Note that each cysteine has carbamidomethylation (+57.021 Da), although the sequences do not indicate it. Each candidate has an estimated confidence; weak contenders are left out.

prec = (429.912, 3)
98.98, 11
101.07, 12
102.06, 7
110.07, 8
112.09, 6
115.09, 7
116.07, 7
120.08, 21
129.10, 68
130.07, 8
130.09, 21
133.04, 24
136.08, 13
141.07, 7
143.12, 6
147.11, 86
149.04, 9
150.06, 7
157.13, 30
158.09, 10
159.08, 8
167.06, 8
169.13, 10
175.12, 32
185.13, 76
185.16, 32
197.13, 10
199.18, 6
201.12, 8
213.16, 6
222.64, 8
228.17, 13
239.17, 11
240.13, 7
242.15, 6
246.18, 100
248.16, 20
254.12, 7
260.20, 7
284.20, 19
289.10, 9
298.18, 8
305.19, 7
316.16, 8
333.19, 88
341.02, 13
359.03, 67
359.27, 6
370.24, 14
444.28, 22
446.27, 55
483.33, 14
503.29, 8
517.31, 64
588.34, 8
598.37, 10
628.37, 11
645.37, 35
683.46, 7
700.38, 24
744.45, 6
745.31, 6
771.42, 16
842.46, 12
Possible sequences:
- KQLLCGAAIGTR	firm
PTMs: only the fixed ones; Formula: C54H98N18O16S; Explained intensity: 36%; Protein match: Inosine-5'-monophosphate dehydrogenase 1 (impdh1, F6S675); Observed mass: 1286.714 Da
Peaks accounted for: 101.07 [imm Q], 112.09 [imm R-NH3], 120.08 [b2-H2O^2], 133.04 [imm C(cam)], 158.09 [y1-NH3], 175.12 [y1], 240.13 [b2-NH3], 242.15 [internal AIG], 289.10 [internal CGA], 316.16 [y3-NH3], 333.19 [y3], 370.24 [b3], 446.27 [y4], 483.33 [b4], 517.31 [y5], 588.34 [y6], 645.37 [y7], 700.38 [b6], 771.42 [b7], 842.46 [b8]

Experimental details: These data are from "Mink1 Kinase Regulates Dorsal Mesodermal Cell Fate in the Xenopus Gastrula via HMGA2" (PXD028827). Material from Xenopus tropicalis was analysed. Data acquired on LTQ Orbitrap Elite.